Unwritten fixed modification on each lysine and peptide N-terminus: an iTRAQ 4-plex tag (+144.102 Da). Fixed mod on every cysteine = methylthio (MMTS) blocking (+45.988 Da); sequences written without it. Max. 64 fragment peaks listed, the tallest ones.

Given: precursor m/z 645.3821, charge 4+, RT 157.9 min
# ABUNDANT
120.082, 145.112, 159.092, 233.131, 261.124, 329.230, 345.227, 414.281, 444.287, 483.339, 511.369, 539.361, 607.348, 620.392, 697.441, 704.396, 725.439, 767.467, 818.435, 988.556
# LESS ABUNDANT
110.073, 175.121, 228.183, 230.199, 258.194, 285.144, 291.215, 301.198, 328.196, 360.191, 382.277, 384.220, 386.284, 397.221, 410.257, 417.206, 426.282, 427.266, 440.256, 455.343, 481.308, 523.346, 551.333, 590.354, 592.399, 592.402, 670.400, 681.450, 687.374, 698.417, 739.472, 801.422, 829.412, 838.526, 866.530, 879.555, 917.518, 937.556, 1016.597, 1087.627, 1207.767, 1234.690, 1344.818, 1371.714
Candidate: IAPLWPLKHFVAVNPYVGLR (near certain)
Modified residues: only the fixed ones
Precursor mass error: -7.7 ppm
Bond coverage: 15 of 19
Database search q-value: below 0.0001
Protein: Probable inorganic carbon transporter subunit DabA (dabA, B5ERS0)
Position in protein: 24-43
Measured neutral mass: 2577.499 Da
Fragment matches: 704.396 is y6; 539.361 is b4; 159.092 is immonium W; 444.287 is y4; 607.348 is y5; 329.230 is b2; 483.339 is int. PLK; 511.369 is a4; 725.439 is b5; 988.556 is y9; 345.227 is y3; 120.082 is immonium F; 767.467 is int. PLKHF; 261.124 is int. PY; 427.266 is y4-NH3; 258.194 is b1; 175.121 is y1; 1087.627 is y10; 1207.767 is b8; 866.530 is int. PLKHFV; 917.518 is y8; 110.073 is immonium H; 801.422 is y7-NH3; 687.374 is y6-NH3; 230.199 is a1; 1234.690 is y11; 328.196 is y3-NH3; 879.555 is int. PLWPLK; 523.346 is int. LKH; 1344.818 is b9; 384.220 is int. VAVN; 426.282 is b3; 397.221 is int. PLW; 360.191 is int. PYV; 386.284 is int. LK

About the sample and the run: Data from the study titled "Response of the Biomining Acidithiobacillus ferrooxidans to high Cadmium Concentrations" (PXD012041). Taxon: Acidithiobacillus ferrooxidans ATCC 53993. Proteins were proteolysed with trypsin. Source instrument: TripleTOF 5600.